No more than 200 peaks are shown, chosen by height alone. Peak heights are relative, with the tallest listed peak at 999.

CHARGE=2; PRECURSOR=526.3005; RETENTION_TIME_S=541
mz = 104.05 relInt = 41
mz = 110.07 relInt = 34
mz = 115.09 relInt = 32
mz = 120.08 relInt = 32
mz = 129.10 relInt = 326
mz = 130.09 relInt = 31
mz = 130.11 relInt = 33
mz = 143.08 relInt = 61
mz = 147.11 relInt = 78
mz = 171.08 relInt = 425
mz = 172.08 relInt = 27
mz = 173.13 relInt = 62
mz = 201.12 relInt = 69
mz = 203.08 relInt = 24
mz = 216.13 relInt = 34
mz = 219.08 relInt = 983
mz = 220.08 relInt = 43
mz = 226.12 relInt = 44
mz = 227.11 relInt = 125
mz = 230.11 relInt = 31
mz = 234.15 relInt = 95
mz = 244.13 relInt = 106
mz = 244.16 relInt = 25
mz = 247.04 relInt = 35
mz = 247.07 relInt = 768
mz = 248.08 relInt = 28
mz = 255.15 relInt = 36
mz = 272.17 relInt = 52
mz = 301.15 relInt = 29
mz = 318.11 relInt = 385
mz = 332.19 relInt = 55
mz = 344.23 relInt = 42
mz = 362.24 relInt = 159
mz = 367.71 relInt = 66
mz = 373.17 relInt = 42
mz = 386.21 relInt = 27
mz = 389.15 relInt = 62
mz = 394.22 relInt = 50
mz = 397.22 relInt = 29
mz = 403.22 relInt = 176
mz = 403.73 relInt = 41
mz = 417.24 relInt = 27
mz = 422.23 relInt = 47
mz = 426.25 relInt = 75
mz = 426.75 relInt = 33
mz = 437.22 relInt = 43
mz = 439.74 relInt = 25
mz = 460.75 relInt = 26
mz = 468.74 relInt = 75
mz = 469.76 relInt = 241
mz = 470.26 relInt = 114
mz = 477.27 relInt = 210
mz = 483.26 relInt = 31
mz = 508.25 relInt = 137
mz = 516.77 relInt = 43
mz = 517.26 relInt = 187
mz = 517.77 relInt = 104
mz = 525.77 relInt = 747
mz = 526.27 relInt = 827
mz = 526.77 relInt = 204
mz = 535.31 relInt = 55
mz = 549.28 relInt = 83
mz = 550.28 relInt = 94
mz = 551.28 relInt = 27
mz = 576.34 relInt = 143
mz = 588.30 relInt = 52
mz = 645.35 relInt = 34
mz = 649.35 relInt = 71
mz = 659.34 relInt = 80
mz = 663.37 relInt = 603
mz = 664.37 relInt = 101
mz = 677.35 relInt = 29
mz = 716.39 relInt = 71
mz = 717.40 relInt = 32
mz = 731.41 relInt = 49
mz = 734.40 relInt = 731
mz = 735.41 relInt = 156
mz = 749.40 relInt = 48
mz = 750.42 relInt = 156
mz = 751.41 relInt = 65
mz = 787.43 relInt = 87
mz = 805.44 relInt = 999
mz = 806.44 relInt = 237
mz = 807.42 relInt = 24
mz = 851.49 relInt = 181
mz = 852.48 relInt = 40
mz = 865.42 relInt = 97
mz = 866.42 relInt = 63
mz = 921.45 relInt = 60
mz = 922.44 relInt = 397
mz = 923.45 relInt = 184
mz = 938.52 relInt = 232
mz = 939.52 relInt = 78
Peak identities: 129.10 -> y1-H2O, 130.09 -> y1-NH3, 130.11 -> y1-H2O M+1, 147.11 -> y1, 173.13 -> a2, 201.12 -> b2, 216.13 -> y2-H2O, 234.15 -> y2, 417.24 -> y8-H2O 2+, 422.23 -> y4, 426.25 -> y8 2+, 426.75 -> y8 2+ M+1, 469.76 -> y9 2+, 470.26 -> y9 2+ M+1, 535.31 -> y5, 851.49 -> y8, 938.52 -> y9, 939.52 -> y9 M+1
Peptide: ISTSKLTSSK
Assignment confidence: 90%
Mods: none
Elemental formula: C44H82N12O17
Calculated mass: 1050.5921 Da
Mass error: -5.4 ppm
Share of listed intensity explained: 14%
Bond coverage: 6 of 9
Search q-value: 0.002
Protein match: Tetratricopeptide repeat protein (Amuc_1443, B2UKZ2)
Order not shown by the fragments: T3-K5, T7-S8
Apparently also in the isolation window: DMAASVDKSK [z=2] - 247.07 -> b2, 318.11 -> b3, 362.24 -> y3, 389.15 -> b4, 477.27 -> y4, 576.34 -> y5, 663.37 -> y6, 734.40 -> y7, 805.44 -> y8

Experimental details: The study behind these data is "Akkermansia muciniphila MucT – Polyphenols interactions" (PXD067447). The sample is from Akkermansia muciniphila ATCC BAA-835. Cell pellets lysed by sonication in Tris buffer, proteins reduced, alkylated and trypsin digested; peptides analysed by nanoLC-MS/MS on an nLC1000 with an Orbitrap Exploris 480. The sample: strain: MucT (ATCC BAA-835); material: cells; medium: basal medium; treatment: vehicle control; time: 21 h. The enzyme used for digestion was trypsin. Note that the data were acquired on Orbitrap Exploris 480 with HCD fragmentation.